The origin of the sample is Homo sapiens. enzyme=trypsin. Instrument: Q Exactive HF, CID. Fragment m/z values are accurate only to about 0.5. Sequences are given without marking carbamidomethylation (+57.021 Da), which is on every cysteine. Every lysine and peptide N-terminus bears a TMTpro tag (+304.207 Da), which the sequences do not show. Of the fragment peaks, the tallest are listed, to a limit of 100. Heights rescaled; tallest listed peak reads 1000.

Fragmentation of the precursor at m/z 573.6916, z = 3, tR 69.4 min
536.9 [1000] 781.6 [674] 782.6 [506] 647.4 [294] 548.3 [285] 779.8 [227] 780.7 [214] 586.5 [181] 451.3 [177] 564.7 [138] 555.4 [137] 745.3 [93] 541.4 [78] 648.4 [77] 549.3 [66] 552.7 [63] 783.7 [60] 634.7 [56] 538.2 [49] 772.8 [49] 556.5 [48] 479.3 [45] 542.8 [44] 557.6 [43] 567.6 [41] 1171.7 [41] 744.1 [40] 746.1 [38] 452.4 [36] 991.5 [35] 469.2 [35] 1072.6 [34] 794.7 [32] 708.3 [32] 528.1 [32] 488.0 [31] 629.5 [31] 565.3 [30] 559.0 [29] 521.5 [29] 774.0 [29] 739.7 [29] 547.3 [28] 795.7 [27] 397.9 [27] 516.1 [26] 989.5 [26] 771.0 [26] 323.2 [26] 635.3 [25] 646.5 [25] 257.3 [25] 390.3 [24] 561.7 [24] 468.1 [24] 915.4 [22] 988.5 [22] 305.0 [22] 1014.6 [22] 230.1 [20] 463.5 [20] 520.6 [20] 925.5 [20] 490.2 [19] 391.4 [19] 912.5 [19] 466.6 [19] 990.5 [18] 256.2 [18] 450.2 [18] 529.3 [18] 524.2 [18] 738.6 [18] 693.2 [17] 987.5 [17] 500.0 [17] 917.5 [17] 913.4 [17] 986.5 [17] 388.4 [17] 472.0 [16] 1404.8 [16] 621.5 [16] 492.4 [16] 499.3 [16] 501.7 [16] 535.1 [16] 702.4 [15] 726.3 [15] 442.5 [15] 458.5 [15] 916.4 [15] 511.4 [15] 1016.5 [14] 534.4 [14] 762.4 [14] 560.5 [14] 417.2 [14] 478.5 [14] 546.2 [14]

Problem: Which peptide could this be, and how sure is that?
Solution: GKYDVPK, probability 95%

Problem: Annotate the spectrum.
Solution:
m/z 397.9: b2(2+)
m/z 451.3: y1
m/z 452.4: y1 M+1
m/z 463.5: y5(2+)
m/z 479.3: b3(2+)
m/z 536.9: b4(2+)
m/z 548.3: y2
m/z 549.3: y2 M+1
m/z 586.5: b5(2+)
m/z 647.4: y3
m/z 648.4: y3 M+1
m/z 794.7: b2
m/z 925.5: y5
m/z 1072.6: b4
m/z 1171.7: b5

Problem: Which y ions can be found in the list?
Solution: y1, y2, y3 and y5.